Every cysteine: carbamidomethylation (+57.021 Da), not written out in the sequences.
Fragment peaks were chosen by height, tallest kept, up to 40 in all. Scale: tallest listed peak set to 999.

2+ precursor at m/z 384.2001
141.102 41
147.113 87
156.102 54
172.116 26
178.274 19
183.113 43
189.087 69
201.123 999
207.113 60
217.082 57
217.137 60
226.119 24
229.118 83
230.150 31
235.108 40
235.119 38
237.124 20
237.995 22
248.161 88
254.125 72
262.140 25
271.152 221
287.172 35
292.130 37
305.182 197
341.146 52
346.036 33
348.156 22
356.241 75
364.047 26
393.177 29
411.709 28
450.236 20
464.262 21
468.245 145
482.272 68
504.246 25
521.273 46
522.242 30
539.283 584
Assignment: DIAYGTK
Certainty: high, 99%
Modified residues: none; Formula: C34H54N8O12; Mass error: -0.6 ppm; Matched intensity: 68%; Backbone bonds with an ion: 5 of 6; Observed mass: 766.386 Da; Order taken from the database: D1-I2
Peaks accounted for: 147.113 [y1], 201.123 [a2], 207.113 [int(AY-CO)], 229.118 [b2], 230.150 [y2-H2O], 235.108 [int(AY)], 248.161 [y2], 287.172 [y3-H2O], 292.130 [int(AYG)], 305.182 [y3], 393.177 [int(AYGT)], 450.236 [y4-H2O], 468.245 [y4], 521.273 [y5-H2O], 539.283 [y5]

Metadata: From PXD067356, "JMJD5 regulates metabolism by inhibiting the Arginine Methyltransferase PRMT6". Organisms in this study: Homo sapiens and Mus musculus. Experimental condition: genotype: JMJD5 wild type. enzyme=trypsin. Measured on Orbitrap Fusion Lumos (HCD).